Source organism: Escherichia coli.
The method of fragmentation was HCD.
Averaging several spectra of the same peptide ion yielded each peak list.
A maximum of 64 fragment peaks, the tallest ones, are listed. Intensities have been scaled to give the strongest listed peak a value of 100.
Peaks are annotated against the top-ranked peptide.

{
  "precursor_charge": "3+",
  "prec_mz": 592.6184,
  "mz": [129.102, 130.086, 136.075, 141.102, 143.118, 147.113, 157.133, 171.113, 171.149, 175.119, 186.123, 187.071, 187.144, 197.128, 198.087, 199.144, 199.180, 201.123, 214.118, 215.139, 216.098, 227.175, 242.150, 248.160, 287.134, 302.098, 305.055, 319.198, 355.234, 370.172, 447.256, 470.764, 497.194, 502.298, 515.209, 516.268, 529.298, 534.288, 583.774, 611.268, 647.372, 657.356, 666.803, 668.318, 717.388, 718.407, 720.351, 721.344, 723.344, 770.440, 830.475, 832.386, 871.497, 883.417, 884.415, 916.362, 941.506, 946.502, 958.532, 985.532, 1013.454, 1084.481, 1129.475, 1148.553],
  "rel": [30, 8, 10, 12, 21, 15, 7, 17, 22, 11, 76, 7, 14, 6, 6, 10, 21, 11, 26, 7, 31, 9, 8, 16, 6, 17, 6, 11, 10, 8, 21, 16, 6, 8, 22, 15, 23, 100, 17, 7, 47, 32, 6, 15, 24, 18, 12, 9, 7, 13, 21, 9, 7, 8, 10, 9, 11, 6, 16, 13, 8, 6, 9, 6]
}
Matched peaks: 534.288 y_6, 186.123 a_2, 647.372 y_7, 216.098 int. SGA, 129.102 y_1-H2O, 214.118 b_2, 515.209 b_5, 447.256 y_5, 718.407 y_8, 302.098 int. GED, 248.160 y_2, 147.113 y_1, 201.123 int. IS, 319.198 y_3, 1129.475 b_12, 130.086 y_1-NH3, 187.071 int. GE, 1148.553 y_13, 497.194 b_5-H2O, 946.502 y_11, 198.087 int. SGA-H2O, 287.134 int. SGAA
Likeliest peptide: (cam)-GVGEDISDGGNAISGAATK
Confidence in the match: fairly confident
Lower-ranked matches: GVGE(cam)DISDGGNAISGAATK (doubtful); GVGED(cam)ISDGGNAISGAATK (doubtful)
These differ only in where the modification sits.
Modified residues: carbamidomethylation on the N-terminus
Bond coverage: 11 of 18
Taxon: Escherichia coli
Order not shown by the fragments: G1-V2, G3-D5, S7-D8, G9-N11, G15-A16